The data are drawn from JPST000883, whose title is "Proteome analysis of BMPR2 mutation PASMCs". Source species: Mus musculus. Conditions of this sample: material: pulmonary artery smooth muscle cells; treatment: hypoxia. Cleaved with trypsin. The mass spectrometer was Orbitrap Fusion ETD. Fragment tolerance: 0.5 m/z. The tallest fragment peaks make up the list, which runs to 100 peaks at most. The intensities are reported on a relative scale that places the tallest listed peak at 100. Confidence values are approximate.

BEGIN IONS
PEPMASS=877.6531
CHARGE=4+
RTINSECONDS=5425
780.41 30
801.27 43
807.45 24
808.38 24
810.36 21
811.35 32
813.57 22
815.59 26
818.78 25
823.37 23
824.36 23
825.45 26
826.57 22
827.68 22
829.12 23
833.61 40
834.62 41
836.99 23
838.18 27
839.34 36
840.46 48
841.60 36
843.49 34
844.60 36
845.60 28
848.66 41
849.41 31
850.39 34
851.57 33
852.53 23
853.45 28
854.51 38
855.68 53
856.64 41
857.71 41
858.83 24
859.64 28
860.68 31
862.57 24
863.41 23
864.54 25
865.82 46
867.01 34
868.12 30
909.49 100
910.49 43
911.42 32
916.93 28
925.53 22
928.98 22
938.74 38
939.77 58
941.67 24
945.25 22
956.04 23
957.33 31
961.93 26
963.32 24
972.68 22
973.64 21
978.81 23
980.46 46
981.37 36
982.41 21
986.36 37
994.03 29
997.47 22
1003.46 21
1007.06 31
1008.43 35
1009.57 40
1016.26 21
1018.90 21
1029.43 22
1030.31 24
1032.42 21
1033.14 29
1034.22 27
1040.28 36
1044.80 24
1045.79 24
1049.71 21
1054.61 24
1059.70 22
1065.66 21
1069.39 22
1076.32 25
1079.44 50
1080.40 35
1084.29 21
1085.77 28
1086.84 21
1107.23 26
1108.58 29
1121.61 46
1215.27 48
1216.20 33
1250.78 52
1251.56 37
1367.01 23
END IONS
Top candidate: MSEMC[Carbamidomethyl]EVLVYDSWEAEDPTKVVEDIEYLK
Conf.: fairly confident, 90%
Modifications: carbamidomethylation on C5
Elemental formula: C154H235N33O54S3
Monoisotopic mass: 3506.5819 Da
Share of listed intensity explained: 17%
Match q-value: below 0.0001
Observed mass: 3506.583 Da
Peak annotations: 780.41 y6; 909.49 y7; 1008.43 y8; 939.77 y16^2; 1076.32 y18^2; 1215.27 y20^2; 1079.44 b9; 1250.78 b21^2; 980.46 b8 or b16^2; 910.49 y7 M+1; 1080.40 b9 M+1